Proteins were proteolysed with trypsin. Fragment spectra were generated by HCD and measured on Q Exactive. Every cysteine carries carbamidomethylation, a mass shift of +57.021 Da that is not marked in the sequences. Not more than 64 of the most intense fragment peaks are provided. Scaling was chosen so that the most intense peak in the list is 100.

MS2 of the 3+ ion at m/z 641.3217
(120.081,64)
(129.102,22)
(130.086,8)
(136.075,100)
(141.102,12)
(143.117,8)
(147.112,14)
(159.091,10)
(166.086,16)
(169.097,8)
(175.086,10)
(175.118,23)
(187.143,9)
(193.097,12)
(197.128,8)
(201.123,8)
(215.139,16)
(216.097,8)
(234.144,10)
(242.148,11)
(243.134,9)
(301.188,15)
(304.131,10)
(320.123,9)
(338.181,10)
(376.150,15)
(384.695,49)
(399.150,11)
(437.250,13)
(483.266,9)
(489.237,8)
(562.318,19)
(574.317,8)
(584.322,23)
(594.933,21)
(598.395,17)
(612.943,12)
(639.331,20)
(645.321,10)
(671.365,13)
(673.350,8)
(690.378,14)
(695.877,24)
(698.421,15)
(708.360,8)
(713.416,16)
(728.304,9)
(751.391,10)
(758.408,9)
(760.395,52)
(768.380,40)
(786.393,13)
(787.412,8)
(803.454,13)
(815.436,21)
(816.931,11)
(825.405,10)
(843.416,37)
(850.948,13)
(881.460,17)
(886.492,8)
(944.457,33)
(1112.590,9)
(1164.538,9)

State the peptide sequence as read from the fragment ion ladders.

The precursor is at m/z 641.3217, its charge is 3+, and its neutral mass is 1920.943 Da.

The y-ion series, read from the C-terminus, with a start of 19.018 (water plus a proton):
y1 175.118: +156.100 = R
y2 338.181: +163.063 = Y
y3 437.250: +99.069 = V
y4 584.322: +147.072 = F
y ion 786.393: +202.071 = maybe A + M, or D + S; order not shown
y ion 843.416: +57.023 = G
y ion 944.457: +101.041 = T
y ion 1164.538: +220.081 = maybe G + Y; order not shown
Remainder from the last y ion to MH+: 757.41 = a gap that this step does not resolve

b series, N-terminal residue first, counted from a proton (1.007):
b ion 376.150: +375.143 = a gap that this step does not resolve
b ion 489.237: +113.087 = L/I
b ion 645.321: +156.084 = maybe R, or G + V; order not shown
b ion 758.408: +113.087 = L/I
b ion 815.436: +57.028 = G

The complement of y 944.457 lies 163.06 from b 815.436: Y

So far the sequence reads <375.143>L<156.084>LGYTG<202.071>FVYR, with masses in place of the unread parts. Mass does not tell L from I, so L stands for either.

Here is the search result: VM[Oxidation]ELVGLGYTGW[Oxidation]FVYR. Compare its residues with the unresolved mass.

375.143 = VM[Oxidation]E (calculated 375.146)
156.084 = VG (calculated 156.090)
202.071 = W[Oxidation] (calculated 202.074)
The whole peptide comes to 1920.944 Da, against 1920.943 measured.

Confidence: 0.90
Matched peaks: imm. F 120.08; imm. Y 136.08; imm. W 159.09; y1 175.12; y2 338.18; b3 376.15; y3 437.25; b4 489.24; y4 584.32; y10(2+) 639.33; b6 645.32; y12-18(2+) 708.36; b7 758.41; y5 786.39; b8 815.44; y6 843.42; y7 944.46; y9 1164.54